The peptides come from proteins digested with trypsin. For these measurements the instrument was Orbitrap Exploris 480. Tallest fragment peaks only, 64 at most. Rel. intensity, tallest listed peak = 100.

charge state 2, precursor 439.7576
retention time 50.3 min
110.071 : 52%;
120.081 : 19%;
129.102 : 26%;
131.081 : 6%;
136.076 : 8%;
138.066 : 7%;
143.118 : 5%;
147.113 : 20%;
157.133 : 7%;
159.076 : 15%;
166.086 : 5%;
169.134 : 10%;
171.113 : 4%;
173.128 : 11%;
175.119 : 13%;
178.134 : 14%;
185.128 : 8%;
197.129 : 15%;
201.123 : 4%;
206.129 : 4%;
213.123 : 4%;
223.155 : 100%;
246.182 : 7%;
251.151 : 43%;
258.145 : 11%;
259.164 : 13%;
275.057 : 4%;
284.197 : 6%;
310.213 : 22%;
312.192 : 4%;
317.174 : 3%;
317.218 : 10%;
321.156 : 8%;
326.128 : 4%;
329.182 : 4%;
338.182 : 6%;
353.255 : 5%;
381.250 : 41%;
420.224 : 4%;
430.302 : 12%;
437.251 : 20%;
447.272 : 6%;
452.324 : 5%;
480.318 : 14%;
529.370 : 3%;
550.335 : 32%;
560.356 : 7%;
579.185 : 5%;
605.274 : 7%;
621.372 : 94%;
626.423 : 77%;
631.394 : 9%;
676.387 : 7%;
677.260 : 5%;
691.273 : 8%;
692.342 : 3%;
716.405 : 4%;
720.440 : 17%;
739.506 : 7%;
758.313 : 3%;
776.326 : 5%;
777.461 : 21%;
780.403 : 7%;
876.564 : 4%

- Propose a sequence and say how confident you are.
  TGVAIVYR
ID confidence: 99%

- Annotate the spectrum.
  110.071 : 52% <unknown>;
120.081 : 19% <unknown>;
129.102 : 26% <unknown>;
131.081 : 6% <a2>;
136.076 : 8% <immonium Y>;
138.066 : 7% <unknown>;
143.118 : 5% <unknown>;
147.113 : 20% <unknown>;
157.133 : 7% <unknown>;
159.076 : 15% <b2>;
166.086 : 5% <unknown>;
169.134 : 10% <unknown>;
171.113 : 4% <unknown>;
173.128 : 11% <unknown>;
175.119 : 13% <y1>;
178.134 : 14% <unknown>;
185.128 : 8% <unknown>;
197.129 : 15% <unknown>;
201.123 : 4% <unknown>;
206.129 : 4% <unknown>;
213.123 : 4% <unknown>;
223.155 : 100% <unknown>;
246.182 : 7% <unknown>;
251.151 : 43% <unknown>;
258.145 : 11% <b3>;
259.164 : 13% <unknown>;
275.057 : 4% <unknown>;
284.197 : 6% <internal-VAI>;
310.213 : 22% <unknown>;
312.192 : 4% <unknown>;
317.174 : 3% <unknown>;
317.218 : 10% <unknown>;
321.156 : 8% <y2-17>;
326.128 : 4% <unknown>;
329.182 : 4% <b4>;
338.182 : 6% <y2>;
353.255 : 5% <unknown>;
381.250 : 41% <unknown>;
420.224 : 4% <y3-17>;
430.302 : 12% <unknown>;
437.251 : 20% <y3>;
447.272 : 6% <unknown>;
452.324 : 5% <unknown>;
480.318 : 14% <unknown>;
529.370 : 3% <unknown>;
550.335 : 32% <y4>;
560.356 : 7% <unknown>;
579.185 : 5% <unknown>;
605.274 : 7% <unknown>;
621.372 : 94% <y5>;
626.423 : 77% <unknown>;
631.394 : 9% <unknown>;
676.387 : 7% <unknown>;
677.260 : 5% <unknown>;
691.273 : 8% <unknown>;
692.342 : 3% <unknown>;
716.405 : 4% <unknown>;
720.440 : 17% <y6>;
739.506 : 7% <unknown>;
758.313 : 3% <unknown>;
776.326 : 5% <unknown>;
777.461 : 21% <y7>;
780.403 : 7% <unknown>;
876.564 : 4% <unknown>
Probable co-eluting peptide: HIPVLAVK/2 at m/z 438.79, with 147.113 y1; 246.182 y2; 251.151 b2; 317.218 y3; 430.302 y4; 447.272 b4; 529.370 y5; 560.356 b5; 626.423 y6; 631.394 b6; 739.506 y7